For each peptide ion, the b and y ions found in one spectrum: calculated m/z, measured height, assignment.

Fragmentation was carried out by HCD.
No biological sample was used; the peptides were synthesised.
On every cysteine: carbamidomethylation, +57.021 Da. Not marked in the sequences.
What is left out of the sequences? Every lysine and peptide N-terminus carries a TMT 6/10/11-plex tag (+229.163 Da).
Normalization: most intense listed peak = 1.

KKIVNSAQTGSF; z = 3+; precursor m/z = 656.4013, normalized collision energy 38
BEGIN PEAKS
166.086:1.00 y1;
253.118:0.58 y2;
294.218:0.02 b1 2+;
310.140:0.04 y3;
411.187:0.03 y4;
472.847:0.12 b2 2+;
529.389:0.19 b3 2+;
578.923:0.19 b4 2+;
587.428:0.05 b1;
635.944:0.35 b5 2+;
679.460:0.46 b6 2+;
714.979:0.60 b7 2+;
779.008:0.45 b8 2+;
829.532:0.07 b9 2+;
858.043:0.09 b10 2+;
901.559:0.02 b11 2+;
1057.770:0.01 b3;
1156.839:0.01 b4
END PEAKS

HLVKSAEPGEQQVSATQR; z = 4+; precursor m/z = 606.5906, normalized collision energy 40
BEGIN PEAKS
175.119:0.19 y1;
240.660:0.01 b2 2+;
303.178:0.04 y2;
312.885:0.03 b4 3+;
341.895:0.04 b5 3+;
365.574:0.03 b6 3+;
367.229:0.19 b1;
404.225:0.11 y3;
408.589:0.05 b7 3+;
440.940:0.02 b8 3+;
459.947:0.01 b9 3+;
468.823:0.13 b4 2+;
475.262:0.14 y4;
480.313:0.13 b2;
502.961:0.01 b10 3+;
512.339:0.12 b5 2+;
547.858:0.30 b6 2+;
562.294:0.79 y5;
579.382:0.06 b3;
612.379:1.00 b7 2+;
660.906:0.06 b8 2+;
661.363:0.38 y6;
689.416:0.22 b9 2+;
753.938:0.28 b10 2+;
789.421:0.20 y7;
817.967:0.11 b11 2+;
881.996:0.02 b12 2+;
917.480:0.04 y8;
1094.709:0.01 b6;
1103.544:0.01 y10;
1223.751:0.06 b7
END PEAKS

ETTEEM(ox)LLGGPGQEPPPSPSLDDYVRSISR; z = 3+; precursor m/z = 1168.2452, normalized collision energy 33
BEGIN PEAKS
175.119:0.07 y1;
359.213:0.10 b1;
440.754:0.45 y7 2+;
460.260:0.03 b2;
462.267:0.07 y4;
498.267:0.45 y8 2+;
690.351:0.07 b4;
704.365:0.10 y12 2+;
796.407:0.07 y14 2+;
819.393:0.10 b5;
844.934:0.10 y15 2+;
880.500:0.07 y7;
893.460:1.00 y16 2+;
966.429:0.03 b6;
995.527:0.07 y8;
1079.513:0.07 b7;
1099.048:0.07 y20 2+;
1110.554:0.14 y9;
1156.069:0.07 y22 2+;
1192.597:0.07 b8;
1249.618:0.03 b9;
1306.640:0.03 b10;
1717.815:0.03 b14
END PEAKS

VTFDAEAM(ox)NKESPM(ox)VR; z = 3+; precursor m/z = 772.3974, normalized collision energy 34
BEGIN PEAKS
175.119:0.81 y1;
274.187:0.17 y2;
329.239:0.93 b1;
421.223:0.01 y3;
430.286:0.31 b2;
518.276:0.13 y4;
546.308:0.05 y7 2+;
577.355:0.10 b3;
603.329:0.11 y8 2+;
605.308:0.24 y5;
676.847:0.02 y9 2+;
692.382:1.00 b4;
712.365:0.09 y10 2+;
734.350:0.08 y6;
763.419:0.22 b5;
791.421:0.08 b10 2+;
812.405:0.11 y12 2+;
855.942:0.14 b11 2+;
892.461:0.29 b6;
899.458:0.11 b12 2+;
963.498:0.12 b7;
1021.502:0.03 b14 2+;
1071.037:0.03 b15 2+;
1205.651:0.02 y8
END PEAKS

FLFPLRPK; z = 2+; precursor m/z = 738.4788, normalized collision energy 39
BEGIN PEAKS
376.276:0.11 y1;
377.239:0.37 b1;
420.287:0.03 y5 2+;
473.328:1.00 y2;
490.323:0.32 b2;
493.821:0.02 y6 2+;
502.318:0.04 b6 2+;
550.845:0.01 b7 2+;
629.430:0.02 y3;
637.391:0.22 b3;
839.566:0.17 y5;
847.528:0.03 b5;
986.635:0.11 y6;
1099.719:0.09 y7
END PEAKS

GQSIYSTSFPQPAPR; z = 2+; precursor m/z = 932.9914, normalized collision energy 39
BEGIN PEAKS
175.119:0.25 y1;
272.172:0.37 y2;
287.192:0.58 b1;
343.209:0.04 y3;
415.250:0.63 b2;
440.262:0.58 y4;
502.282:1.00 b3;
568.320:0.06 y5;
615.366:0.86 b4;
665.373:0.52 y6;
778.430:0.41 b5;
812.441:0.18 y7;
865.462:0.23 b6;
899.473:0.20 y8;
966.509:0.20 b7;
1000.521:0.15 y9;
1053.541:0.34 b8;
1087.553:0.27 y10;
1200.610:0.18 b9;
1250.616:0.33 y11;
1363.700:0.10 y12;
1425.721:0.06 b11;
1450.733:0.14 y13;
1578.791:0.04 y14;
1690.864:0.05 b14
END PEAKS

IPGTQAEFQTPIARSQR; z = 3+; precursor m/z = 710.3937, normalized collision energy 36
BEGIN PEAKS
175.119:0.36 y1;
303.178:0.03 y2;
343.254:1.00 b1;
390.210:0.08 y3;
414.246:0.08 y7 2+;
464.770:0.03 y8 2+;
497.328:0.06 b3;
602.333:0.19 y10 2+;
726.435:0.11 b5;
766.402:0.03 y13 2+;
797.472:0.11 b6;
827.485:0.14 y7;
845.437:0.06 y15 2+;
893.963:0.47 y16 2+;
926.514:0.25 b7;
928.532:0.14 y8;
978.031:0.06 b16 2+;
1056.591:0.03 y9;
1073.583:0.08 b8;
1201.641:0.03 b9;
1203.659:0.06 y10
END PEAKS

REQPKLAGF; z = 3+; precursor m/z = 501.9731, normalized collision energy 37
BEGIN PEAKS
166.086:1.00 y1;
193.639:0.26 b1 2+;
223.108:0.82 y2;
258.161:0.35 b2 2+;
294.145:0.12 y3;
322.190:0.29 b3 2+;
370.716:0.12 b4 2+;
431.273:0.06 y6 2+;
515.314:0.68 b2;
549.345:0.74 b5 2+;
605.887:0.44 b6 2+;
641.406:0.29 b7 2+;
643.372:0.35 b3;
669.917:0.21 b8 2+;
740.425:0.29 b4;
764.487:0.12 y5;
861.540:0.44 y6;
989.598:0.06 y7;
1118.641:0.09 y8
END PEAKS